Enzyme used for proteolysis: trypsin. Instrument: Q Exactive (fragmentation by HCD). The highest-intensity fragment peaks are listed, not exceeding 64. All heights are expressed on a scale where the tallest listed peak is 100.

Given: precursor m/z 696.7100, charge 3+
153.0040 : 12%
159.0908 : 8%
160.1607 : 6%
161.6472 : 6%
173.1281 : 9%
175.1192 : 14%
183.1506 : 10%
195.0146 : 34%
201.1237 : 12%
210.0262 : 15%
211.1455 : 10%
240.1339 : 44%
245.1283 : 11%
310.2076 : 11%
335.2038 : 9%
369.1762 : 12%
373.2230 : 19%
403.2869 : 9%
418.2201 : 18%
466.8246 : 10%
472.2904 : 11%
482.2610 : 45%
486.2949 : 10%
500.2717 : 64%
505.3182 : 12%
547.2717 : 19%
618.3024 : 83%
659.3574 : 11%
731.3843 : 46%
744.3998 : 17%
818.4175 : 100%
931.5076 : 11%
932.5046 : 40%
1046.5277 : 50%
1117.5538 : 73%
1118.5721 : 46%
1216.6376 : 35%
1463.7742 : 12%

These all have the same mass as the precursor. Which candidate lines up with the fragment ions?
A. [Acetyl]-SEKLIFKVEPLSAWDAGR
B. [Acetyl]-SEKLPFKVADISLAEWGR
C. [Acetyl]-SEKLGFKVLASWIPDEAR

Choose B, [Acetyl]-SEKLPFKVADISLAEWGR. For the b and y ions, the match counts are 2 for A, 12 for B and 3 for C.

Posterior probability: 99%
Assigned peaks:
  159.0908 immonium W
  173.1281 internal IS-CO
  175.1192 y1
  183.1506 internal LP-CO
  201.1237 internal IS
  211.1455 internal LP
  245.1283 internal PF
  369.1762 b3-H2O
  373.2230 internal PFK
  418.2201 y3
  472.2904 internal PFKV
  482.2610 b4-H2O
  500.2717 b4
  547.2717 y4
  618.3024 y5
  731.3843 y6
  744.3998 b6
  818.4175 y7
  931.5076 y8
  1046.5277 y9
  1117.5538 y10
  1216.6376 y11